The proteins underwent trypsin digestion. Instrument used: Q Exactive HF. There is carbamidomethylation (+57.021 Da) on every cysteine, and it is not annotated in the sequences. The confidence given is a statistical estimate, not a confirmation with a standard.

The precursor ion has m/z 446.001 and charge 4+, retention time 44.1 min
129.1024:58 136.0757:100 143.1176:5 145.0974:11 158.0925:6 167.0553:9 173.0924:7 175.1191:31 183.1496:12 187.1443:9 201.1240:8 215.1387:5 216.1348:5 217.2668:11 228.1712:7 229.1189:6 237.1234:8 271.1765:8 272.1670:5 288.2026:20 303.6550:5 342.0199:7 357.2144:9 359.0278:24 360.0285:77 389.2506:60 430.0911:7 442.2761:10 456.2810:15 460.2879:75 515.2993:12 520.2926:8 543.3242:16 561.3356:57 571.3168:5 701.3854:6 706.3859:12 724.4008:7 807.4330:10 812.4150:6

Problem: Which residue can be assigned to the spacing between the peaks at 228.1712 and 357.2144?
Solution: A residue mass of 129.0426, that of glutamate (E), matches the observed gap of 129.0432.

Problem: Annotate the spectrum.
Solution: y1 +R at 175.1191, y2 +L at 288.2026, y3 +T at 389.2506, y4 +A at 460.2879, y5 +T at 561.3356, y6 +Y at 724.4008, b2 +KV at 228.1712, b3 +E at 357.2144, b4 +V at 456.2810, y1-NH3 at 158.0925, y2-NH3 at 271.1765, y4-H2O at 442.2761, y5-H2O++ at 272.1670, y6-H2O at 706.3859, y7-H2O at 807.4330, b10-H2O++ at 520.2926, internal TA-CO at 145.0974, internal TA at 173.0924, internal LT-CO at 187.1443, internal VE-CO at 201.1240, internal LT at 215.1387, internal SK at 216.1348, internal VE at 229.1189, imm(Y) at 136.0757

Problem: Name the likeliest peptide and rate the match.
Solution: KVEVSKDGLTYTATLR
ID confidence: near certain, 99%